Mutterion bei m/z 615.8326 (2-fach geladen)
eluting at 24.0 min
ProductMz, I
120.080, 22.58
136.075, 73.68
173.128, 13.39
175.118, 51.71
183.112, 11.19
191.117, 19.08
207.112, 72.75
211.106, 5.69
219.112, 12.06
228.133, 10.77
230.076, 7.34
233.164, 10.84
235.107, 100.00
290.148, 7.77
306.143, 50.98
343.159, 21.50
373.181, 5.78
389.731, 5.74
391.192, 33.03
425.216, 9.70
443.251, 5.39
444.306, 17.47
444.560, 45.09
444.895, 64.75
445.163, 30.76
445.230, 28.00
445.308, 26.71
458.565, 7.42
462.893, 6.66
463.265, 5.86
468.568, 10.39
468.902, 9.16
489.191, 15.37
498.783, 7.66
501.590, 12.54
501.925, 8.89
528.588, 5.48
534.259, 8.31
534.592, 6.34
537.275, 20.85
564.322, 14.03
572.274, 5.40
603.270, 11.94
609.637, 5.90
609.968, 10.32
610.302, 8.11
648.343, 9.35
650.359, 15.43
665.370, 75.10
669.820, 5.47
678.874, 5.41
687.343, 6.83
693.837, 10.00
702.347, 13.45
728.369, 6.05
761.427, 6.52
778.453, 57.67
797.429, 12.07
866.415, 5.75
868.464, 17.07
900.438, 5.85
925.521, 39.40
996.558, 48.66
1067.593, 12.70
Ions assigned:
564.322  y4
665.370  y5 +T
778.453  y6 +I
389.731  y6^2
925.521  y7 +F
463.265  y7^2
996.558  y8 +A
498.783  y8^2
1067.593  y9 +A
235.107  b2 +YA
306.143  b3 +A
648.343  y5-NH3
761.427  y6-NH3
207.112  a2
191.117  int AF-CO
219.112  int AF
290.148  int AAF
120.080  immonium F
136.075  immonium Y
Proposed peptide: YAAFITNFRK [99%]
Mods: none
Formula: C59H87N15O14
Theoretical neutral mass: 1229.6557 Da
Precursor error: -4.1 ppm
Share of listed intensity explained: 49%
Source protein: Ribosome-inactivating protein momorcochin-S (P20655)
Protein positions: 14-23
Cleavage: one end was not made by the enzyme
Order not shown by the fragments: N7-K10

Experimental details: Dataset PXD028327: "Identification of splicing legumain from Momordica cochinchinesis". The sample was sourced from Momordica cochinchinensis. The sample: material: seed; extract: purified legumain fraction, SDS-PAGE gel band. The digest was prepared with trypsin. Acquired on LTQ Orbitrap Elite with HCD.